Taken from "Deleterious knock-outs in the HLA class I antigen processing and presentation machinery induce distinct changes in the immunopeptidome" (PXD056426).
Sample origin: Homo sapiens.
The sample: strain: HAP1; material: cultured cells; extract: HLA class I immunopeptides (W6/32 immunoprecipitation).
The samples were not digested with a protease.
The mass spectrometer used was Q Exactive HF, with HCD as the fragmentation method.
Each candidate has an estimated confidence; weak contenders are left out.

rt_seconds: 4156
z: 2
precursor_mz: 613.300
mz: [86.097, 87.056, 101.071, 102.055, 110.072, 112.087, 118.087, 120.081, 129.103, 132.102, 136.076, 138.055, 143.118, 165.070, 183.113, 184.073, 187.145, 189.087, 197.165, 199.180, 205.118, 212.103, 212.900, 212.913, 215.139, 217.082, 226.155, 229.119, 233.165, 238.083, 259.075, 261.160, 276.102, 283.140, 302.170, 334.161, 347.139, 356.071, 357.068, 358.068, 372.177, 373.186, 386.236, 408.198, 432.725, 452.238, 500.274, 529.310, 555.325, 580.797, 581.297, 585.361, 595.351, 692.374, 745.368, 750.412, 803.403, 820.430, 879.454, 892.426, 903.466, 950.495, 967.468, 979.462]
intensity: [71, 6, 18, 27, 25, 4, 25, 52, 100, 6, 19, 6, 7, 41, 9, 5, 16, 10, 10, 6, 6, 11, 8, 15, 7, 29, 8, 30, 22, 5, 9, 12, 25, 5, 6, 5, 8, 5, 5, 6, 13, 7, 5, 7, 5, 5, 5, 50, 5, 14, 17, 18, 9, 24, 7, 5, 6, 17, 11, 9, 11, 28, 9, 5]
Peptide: M[Oxidation]QAERIFSEV, confident
Modified residues: oxidation on M1
Molecular formula: C52H84N14O18S
Calculated monoisotopic mass: 1224.5809 Da
Intensity explained: 39%
Backbone bonds with an ion: 7 of 9
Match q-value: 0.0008
Source protein: Cell division cycle protein 27 homolog (CDC27, P30260)
Peak assignments: {"118.087": "y1", "334.161": "y3", "750.412": "y6", "879.454": "y7", "950.495": "y8", "276.102": "b2", "347.139": "b3", "745.368": "b6", "373.186": "b6 2+", "892.426": "b7", "979.462": "b8", "229.119": "y2-H2O", "212.103": "b2-CH4SO", "259.075": "b2-NH3", "283.140": "b3-CH4SO", "581.297": "precursor-CH4SO 2+", "86.097": "immonium L/I", "101.071": "immonium Q", "102.055": "immonium E", "112.087": "immonium R-NH3", "120.081": "immonium F"}